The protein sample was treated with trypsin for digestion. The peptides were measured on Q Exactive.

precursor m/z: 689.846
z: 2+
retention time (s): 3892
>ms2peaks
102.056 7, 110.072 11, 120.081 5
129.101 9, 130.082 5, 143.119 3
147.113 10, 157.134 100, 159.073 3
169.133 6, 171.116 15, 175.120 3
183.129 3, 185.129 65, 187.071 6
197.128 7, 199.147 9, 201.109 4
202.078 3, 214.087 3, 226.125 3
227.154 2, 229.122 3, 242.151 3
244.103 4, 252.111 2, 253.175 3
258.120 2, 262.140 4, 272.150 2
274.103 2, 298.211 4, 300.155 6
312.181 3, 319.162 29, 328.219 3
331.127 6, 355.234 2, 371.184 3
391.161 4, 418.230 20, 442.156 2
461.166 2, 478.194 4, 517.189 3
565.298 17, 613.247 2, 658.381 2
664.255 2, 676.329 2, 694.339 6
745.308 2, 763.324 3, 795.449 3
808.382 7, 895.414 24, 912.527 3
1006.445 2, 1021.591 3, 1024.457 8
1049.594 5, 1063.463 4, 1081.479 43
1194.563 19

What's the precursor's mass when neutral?
First m/z − 1.00728, then × 2: 1377.677 Da.

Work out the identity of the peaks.
147.11 -> y1+, 262.14 -> y2+, 319.16 -> y3+, 418.23 -> y4+, 565.30 -> y5+, 694.34 -> y6+, 808.38 -> y7+, 895.41 -> y8+, 1024.46 -> y9+, 1081.48 -> y10+, 1194.56 -> y11+, 185.13 -> b2+, 298.21 -> b3+, 355.23 -> b4+, 129.10 -> y1-H2O+, 676.33 -> y6-H2O+, 1006.45 -> y9-H2O+, 1063.46 -> y10-H2O+, 157.13 -> a2+, 187.07 -> int GE, 274.10 -> int GES, 300.16 -> int LGE, 331.13 -> int ESN, 391.16 -> int NEF, 478.19 -> int SNEF, 102.06 -> immonium E, 120.08 -> immonium F

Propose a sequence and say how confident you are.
{"AILGESNEFVGDK": "99%"}

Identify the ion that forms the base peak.
m/z 157.134 is labelled a2+, which refers to the first 2 residues (AI), charge 1+, minus CO.

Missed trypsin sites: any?
Zero missed sites.

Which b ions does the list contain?
b2, b3 and b4.